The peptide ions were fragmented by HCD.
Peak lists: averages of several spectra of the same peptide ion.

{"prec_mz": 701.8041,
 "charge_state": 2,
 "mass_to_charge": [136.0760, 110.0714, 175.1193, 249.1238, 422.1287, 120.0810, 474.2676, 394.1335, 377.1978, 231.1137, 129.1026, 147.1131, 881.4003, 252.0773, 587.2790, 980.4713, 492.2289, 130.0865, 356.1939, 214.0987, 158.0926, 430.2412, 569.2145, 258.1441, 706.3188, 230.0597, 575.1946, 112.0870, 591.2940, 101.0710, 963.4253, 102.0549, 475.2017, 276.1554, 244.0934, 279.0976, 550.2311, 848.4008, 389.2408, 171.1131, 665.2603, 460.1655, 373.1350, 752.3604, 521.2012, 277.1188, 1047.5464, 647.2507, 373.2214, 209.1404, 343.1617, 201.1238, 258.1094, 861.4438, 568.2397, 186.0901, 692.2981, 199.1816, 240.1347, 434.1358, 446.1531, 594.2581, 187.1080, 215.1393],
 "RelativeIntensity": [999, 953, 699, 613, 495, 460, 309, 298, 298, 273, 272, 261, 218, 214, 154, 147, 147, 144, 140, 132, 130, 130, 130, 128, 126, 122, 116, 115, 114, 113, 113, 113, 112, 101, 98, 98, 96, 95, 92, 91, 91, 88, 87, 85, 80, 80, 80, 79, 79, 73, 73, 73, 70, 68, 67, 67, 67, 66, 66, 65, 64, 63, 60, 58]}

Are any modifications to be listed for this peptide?
No, none.

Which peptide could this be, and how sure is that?
EFYDSDQEIEK (0.99)

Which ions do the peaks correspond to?
y1+ 147.1131
y2+ 276.1554
y3+ 389.2408
y7+ 848.4008
y8+ 963.4253
b2+ 277.1188
y1-H2O+ 129.1026
y1-NH3+ 130.0865
y2-H2O+ 258.1441
a1+ 102.0549
a2+ 249.1238
internal-DQE 373.1350
internal-DSDQ 446.1531
internal-SDQE 460.1655
Q immonium 101.0710
F immonium 120.0810
Y immonium 136.0760

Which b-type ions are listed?
b2.